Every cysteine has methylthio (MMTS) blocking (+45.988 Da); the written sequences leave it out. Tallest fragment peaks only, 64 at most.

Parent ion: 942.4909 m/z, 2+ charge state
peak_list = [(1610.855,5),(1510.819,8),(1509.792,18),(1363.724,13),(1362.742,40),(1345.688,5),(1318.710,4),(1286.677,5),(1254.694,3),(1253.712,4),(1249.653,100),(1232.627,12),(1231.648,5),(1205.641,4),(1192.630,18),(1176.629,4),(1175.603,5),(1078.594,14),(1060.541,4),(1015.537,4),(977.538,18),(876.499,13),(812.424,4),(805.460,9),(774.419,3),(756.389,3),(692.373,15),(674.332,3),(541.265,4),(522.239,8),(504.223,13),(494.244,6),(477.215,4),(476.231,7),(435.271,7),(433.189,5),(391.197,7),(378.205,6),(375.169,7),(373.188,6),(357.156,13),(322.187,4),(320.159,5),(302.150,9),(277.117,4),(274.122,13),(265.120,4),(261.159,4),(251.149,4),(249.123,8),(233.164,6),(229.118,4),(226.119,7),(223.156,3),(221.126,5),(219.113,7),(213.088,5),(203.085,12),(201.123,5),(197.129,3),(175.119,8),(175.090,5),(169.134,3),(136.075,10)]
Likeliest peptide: MAATFIGNTTAIQELFR
Estimated probability: 99%
Other possibilities: none
Modified residues: none; Theoretical neutral mass: 1882.9611 Da; Precursor mass error: +3.3 ppm; Intensity explained: 72%; Cleavages seen: 14 of 16; Measured neutral mass: 1882.967 Da
Interpreted peaks:
m/z 1249.653: y11+
m/z 1362.742: y12+
m/z 977.538: y8+
m/z 1509.792: y13+
m/z 1192.630: y10+
m/z 692.373: y5+
m/z 1078.594: y9+
m/z 876.499: y7+
m/z 357.156: b4-H2O+
m/z 274.122: b3+
m/z 504.223: b5-H2O+
m/z 203.085: b2+
m/z 1232.627: y11-NH3+
m/z 805.460: y6+
m/z 302.150: internal ATF-H2O
m/z 175.119: y1+
m/z 249.123: internal TF
m/z 522.239: b5+
m/z 391.197: internal AATF
m/z 435.271: y3+
m/z 375.169: b4+
m/z 494.244: a5+
m/z 233.164: internal FI-CO
m/z 1610.855: y14+
m/z 1231.648: y11-H2O+
m/z 1175.603: y10-NH3+
m/z 175.090: a2+
m/z 221.126: internal TF-CO
m/z 320.159: internal ATF
m/z 322.187: y2+
m/z 261.159: internal FI
m/z 674.332: b7-H2O+

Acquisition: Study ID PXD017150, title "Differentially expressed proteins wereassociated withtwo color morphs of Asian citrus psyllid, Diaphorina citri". Taxonomy: Diaphorina citri. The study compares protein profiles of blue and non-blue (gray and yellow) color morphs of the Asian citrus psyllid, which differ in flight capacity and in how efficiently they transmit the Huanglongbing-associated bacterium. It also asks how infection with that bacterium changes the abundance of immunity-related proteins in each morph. The protease used was trypsin. Mass spectrometer: Q Exactive.